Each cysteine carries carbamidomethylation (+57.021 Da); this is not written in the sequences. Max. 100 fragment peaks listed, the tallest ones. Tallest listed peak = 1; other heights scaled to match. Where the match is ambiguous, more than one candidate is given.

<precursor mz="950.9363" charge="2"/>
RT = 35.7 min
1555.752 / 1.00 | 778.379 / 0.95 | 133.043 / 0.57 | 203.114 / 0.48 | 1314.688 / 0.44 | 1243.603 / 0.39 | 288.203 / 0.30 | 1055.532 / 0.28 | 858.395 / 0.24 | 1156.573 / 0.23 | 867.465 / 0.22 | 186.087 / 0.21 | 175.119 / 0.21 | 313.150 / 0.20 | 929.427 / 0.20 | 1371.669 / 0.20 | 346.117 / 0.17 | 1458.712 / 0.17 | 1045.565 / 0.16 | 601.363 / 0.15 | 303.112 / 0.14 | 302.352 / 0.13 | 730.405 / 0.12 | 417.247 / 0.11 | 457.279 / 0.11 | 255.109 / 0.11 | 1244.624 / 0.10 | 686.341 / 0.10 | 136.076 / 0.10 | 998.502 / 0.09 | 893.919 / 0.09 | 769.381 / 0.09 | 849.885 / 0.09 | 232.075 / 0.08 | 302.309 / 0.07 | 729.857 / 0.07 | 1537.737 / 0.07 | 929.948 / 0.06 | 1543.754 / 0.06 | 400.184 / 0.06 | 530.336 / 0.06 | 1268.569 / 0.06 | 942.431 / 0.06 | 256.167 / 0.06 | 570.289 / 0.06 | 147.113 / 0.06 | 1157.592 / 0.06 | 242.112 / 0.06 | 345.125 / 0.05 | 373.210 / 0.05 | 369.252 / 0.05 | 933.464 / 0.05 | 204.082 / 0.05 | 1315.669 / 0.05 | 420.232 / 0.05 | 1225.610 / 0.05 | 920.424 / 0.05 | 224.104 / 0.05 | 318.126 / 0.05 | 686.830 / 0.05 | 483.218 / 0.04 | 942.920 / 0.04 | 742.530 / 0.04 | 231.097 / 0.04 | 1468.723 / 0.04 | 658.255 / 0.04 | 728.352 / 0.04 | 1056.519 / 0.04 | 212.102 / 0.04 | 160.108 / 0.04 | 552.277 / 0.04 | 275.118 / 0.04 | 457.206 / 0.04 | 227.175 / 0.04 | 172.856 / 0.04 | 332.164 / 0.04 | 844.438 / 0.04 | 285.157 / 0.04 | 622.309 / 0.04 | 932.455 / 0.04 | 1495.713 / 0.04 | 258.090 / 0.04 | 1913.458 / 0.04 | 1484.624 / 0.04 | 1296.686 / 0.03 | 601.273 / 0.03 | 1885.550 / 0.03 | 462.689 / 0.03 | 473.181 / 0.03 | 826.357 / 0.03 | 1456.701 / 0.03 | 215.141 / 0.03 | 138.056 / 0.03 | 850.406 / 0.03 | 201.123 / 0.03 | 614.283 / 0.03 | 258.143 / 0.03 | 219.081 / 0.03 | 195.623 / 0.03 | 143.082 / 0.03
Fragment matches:
175.119  y1
288.203  y2
417.247  y3
530.336  y4
601.363  y5
730.405  y6
867.465  y7
998.502  y8
1055.532  y9
1156.573  y10
1243.603  y11
622.309  y11^2+
1371.669  y13
686.341  y13^2+
1458.712  y14
729.857  y14^2+
1555.752  y15
778.379  y15^2+
858.395  y16^2+
893.919  y17^2+
186.087  b2
346.117  b3
658.255  b7
1484.624  b15
570.289  y10-NH3^2+
1225.610  y11-H2O
1537.737  y15-H2O
769.381  y15-H2O^2+
849.885  y16-NH3^2+
318.126  a3
942.431  p-NH3^2+
204.082  int. AC-CO
224.104  int. PSG-H2O
232.075  int. AC
242.112  int. PSG
258.090  int. CP
313.150  int. PSGA
345.125  int. CPS
400.184  int. PSGAS
133.043  imm C(cam)
Proposed peptide: (+43.01)-AACPSGASTGMHEALELR, 85%
PTMs: carbamylation on the N-terminus
Mass error: +0.7 ppm
Cleavages seen: 16 of 17
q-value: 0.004
Protein match: phosphopyruvate hydratase (QR46_0277, A0A132P053)
Location: 37-54
Taxon: Giardia duodenalis
Observed mass: 1899.858 Da
Order not shown by the fragments: G6-A7

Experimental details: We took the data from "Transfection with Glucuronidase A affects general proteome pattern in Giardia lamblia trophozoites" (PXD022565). Species: Giardia duodenalis assemblage B. Experimental condition: strain: WBC6; material: trophozoites; genotype: wild type (untransfected); medium: modified TYI-S-33. Proteolysis was carried out with trypsin. Spectra from Q Exactive HF, fragmentation method HCD.